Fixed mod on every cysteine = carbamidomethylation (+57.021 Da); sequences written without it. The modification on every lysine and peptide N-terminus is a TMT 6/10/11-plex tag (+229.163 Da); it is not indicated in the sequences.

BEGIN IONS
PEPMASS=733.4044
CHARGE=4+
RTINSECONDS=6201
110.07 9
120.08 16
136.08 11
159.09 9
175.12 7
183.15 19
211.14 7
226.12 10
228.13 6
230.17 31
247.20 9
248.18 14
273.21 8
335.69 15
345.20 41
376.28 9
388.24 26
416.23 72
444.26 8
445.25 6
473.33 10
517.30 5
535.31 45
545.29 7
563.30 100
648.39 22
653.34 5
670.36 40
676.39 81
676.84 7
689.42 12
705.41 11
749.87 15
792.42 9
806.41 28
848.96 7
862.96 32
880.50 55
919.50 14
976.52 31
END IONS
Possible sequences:
1. VDFSLSSDRDFILLNVPIPQAQAR [0.90]
Mods: only the fixed ones
Calculated mass: 2929.5864 Da
Mass error: +0.7 ppm
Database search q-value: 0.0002
Annotated peaks: 120.08 -> imm F, 175.12 -> y(1), 230.17 -> cleaved tag, 335.69 -> y(6)++, 444.26 -> b(2), 445.25 -> y(4), 653.34 -> y(6)-NH3, 670.36 -> y(6), 749.87 -> b(11)++, 806.41 -> b(12)++, 862.96 -> b(13)++, 880.50 -> y(8), 919.50 -> b(14)++, 976.52 -> b(15)++

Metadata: Material from Bos taurus was analysed. Recorded for this sample: material: serum. Digest: trypsin. Acquired on Q Exactive.